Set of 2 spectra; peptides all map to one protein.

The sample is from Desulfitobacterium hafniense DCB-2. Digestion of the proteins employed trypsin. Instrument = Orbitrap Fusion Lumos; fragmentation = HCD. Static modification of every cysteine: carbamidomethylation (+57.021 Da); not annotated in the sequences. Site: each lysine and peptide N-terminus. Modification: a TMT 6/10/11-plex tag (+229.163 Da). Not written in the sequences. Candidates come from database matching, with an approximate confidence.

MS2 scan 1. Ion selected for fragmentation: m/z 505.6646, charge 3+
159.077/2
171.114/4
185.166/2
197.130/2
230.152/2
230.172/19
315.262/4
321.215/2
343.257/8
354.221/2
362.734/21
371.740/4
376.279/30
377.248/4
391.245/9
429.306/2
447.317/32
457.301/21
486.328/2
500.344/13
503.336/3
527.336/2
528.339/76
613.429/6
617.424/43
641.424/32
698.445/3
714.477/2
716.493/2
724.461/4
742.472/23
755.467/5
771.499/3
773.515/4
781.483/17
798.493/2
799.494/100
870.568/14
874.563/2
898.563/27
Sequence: INALTGVIGAK (0.99)
Assigned peaks:
159.077,internal TG
171.114,internal IG
230.172,intact tag
315.262,a1
343.257,b1
376.279,y1
429.306,a2
447.317,y2
457.301,b2
486.328,y3-H2O
500.344,a3
528.339,b3
613.429,a4
617.424,y4
641.424,b4
714.477,a5
716.493,y5
724.461,b5-H2O
742.472,b5
771.499,a6
773.515,y6
781.483,b6-H2O
799.494,b6
870.568,a7
874.563,y7
898.563,b7

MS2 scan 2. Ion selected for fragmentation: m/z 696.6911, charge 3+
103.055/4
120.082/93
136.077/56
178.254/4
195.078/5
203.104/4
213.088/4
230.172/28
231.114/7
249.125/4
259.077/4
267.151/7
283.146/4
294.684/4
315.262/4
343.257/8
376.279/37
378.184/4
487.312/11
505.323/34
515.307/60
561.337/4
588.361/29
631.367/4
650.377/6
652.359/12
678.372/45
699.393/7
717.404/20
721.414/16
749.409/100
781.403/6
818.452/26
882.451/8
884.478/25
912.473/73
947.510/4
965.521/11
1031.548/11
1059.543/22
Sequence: IGDYAYFFTEM[+15.9949]EK (0.99)
Assigned peaks:
120.082,immonium F
136.077,immonium Y
230.172,intact tag
231.114,internal FT-H2O
249.125,internal FT
315.262,a1
343.257,b1
376.279,y1
487.312,a3
505.323,y2
515.307,b3
588.361,y3-CH4SO
650.377,a4
652.359,y3
678.372,b4
717.404,y4-CH4SO
721.414,a5
749.409,b5
781.403,y4
818.452,y5-CH4SO
882.451,y5
884.478,a6
912.473,b6
965.521,y6-CH4SO
1031.548,a7
1059.543,b7

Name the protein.
Peptidase M42 family protein (Dhaf_2767, B8FX72).

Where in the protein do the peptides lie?
INALTGVIGAK (97-107), IGDYAYFFTEMEK (144-156).

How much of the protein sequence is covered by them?
Sequence coverage: 24/339 residues, 7%.